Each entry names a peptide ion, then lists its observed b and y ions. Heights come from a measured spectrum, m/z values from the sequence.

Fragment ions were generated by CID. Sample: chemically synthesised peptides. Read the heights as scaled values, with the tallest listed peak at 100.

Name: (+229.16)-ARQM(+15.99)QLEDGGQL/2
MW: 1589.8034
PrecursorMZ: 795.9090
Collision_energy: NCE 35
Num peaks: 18
457.308 1 b2
487.276 3 b6++
489.230 1 y5
551.797 11 b7++
585.367 1 b3
609.311 100 b8++
618.273 3 y6
637.822 4 b9++
666.332 8 b10++
730.362 57 b11++
731.357 17 y7
732.402 6 b4
859.416 1 y8
860.461 2 b5
973.545 3 b6
1102.588 4 b7
1217.615 3 b8
1331.657 2 b10

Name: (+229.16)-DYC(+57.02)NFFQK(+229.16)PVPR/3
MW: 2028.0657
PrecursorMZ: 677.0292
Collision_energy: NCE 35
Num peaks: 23
272.172 5 y2
345.197 17 b1
371.240 1 y3
413.279 7 y5++
468.293 35 y4
477.308 4 y6++
508.260 8 b2
550.843 9 y7++
624.377 36 y8++
668.291 19 b3
761.414 9 y10++
781.397 100 b8++
782.334 24 b4
825.551 9 y5
829.924 7 b9++
842.945 61 y11++
879.458 63 b10++
927.984 19 b11++
929.402 35 b5
953.609 9 y6
1076.471 5 b6
1100.678 5 y7
1204.529 9 b7

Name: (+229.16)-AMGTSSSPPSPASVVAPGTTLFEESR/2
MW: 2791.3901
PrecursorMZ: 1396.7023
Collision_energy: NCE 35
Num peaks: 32
432.248 2 b2
489.269 4 b3
520.236 1 y4
590.317 9 b4
667.305 2 y5
677.349 9 b5
746.886 6 y14++
764.381 11 b6
780.389 4 y6
851.413 41 b7
881.436 3 y7
971.499 14 y19++
982.484 3 y8
1039.505 5 y9
1132.551 19 b10
1136.558 100 y10
1152.571 1 y23++
1207.595 48 y11
1300.641 9 b12
1306.664 25 y12
1405.732 4 y13
1486.741 12 b14
1492.764 10 y14
1563.801 1 y15
1585.809 28 b15
1656.846 42 b16
1660.854 25 y16
1747.886 5 y17
1810.921 1 b18
1844.939 10 y18
1911.968 1 b19
1941.992 43 y19